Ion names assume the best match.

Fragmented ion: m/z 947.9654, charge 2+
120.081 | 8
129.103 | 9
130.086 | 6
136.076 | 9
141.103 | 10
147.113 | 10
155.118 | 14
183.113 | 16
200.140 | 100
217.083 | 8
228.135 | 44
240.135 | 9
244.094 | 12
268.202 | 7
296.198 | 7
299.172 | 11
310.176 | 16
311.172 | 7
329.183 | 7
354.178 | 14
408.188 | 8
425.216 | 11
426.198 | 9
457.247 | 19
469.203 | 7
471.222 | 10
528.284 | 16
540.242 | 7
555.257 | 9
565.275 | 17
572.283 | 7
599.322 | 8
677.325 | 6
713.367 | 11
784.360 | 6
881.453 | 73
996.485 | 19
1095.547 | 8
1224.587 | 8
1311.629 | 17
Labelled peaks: 120.08: immonium F; 129.10: y_1-H2O; 130.09: y_1-NH3; 136.08: immonium Y; 147.11: y_1; 200.14: a_2; 217.08: int SE; 228.14: b_2; 244.09: int ADG; 299.17: b_3; 310.18: y_2; 354.18: int PANA; 425.22: int PANAA; 457.25: y_3; 471.22: b_5; 528.28: y_4; 572.28: int PANAAF; 599.32: y_5; 713.37: y_6; 881.45: y_8; 996.49: y_9; 1095.55: y_10; 1224.59: y_11; 1311.63: y_12
Possible identities:
  NIADGLSEVDPANAAFYK	high
Share of listed intensity explained: 76%
Bonds covered: 14 of 17
Protein: ABC transporter substrate-binding protein (HMPREF9195_00398, A0AA87TH68)
Protein positions: 176-193
Neutral mass: 1893.916 Da

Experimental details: Sample conditions: material: cell pellet. Proteolysis: trypsin. Instrument of acquisition: Q Exactive.